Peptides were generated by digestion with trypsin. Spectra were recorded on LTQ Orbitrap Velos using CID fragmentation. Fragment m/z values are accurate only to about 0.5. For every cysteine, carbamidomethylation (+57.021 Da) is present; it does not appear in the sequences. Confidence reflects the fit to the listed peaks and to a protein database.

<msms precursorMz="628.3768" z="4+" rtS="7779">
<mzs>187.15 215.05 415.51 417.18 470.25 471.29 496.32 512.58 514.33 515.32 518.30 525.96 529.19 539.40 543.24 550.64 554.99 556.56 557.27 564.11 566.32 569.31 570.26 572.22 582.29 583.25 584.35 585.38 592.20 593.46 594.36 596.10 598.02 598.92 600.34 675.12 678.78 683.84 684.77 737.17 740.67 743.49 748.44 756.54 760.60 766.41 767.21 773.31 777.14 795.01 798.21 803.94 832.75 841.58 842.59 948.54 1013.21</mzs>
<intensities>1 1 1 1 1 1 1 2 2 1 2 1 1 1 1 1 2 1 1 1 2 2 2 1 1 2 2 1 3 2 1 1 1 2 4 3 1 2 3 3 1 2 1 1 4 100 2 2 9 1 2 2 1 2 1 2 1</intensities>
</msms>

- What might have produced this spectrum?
  TLSWKDVQWLQTITKLPILVK (confidence 0.99)

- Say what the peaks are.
  683.84,y12 2+
737.17,y18 3+
766.41,y19 3+
777.14,y13 2+

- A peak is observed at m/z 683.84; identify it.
  The peak at m/z 683.84 comes from y12 2+, that is, the last 12 residues (LQTITKLPILVK), charge 2+.

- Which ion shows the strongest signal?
  Peak at m/z 766.41, assigned y19 3+: the last 19 residues (SWKDVQWLQTITKLPILVK), charge 3+.

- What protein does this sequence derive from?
  Glycolate oxidase 1 (GLO1, Q9LRR9), residues 210 to 230; it is shared, with other genes numbering 4.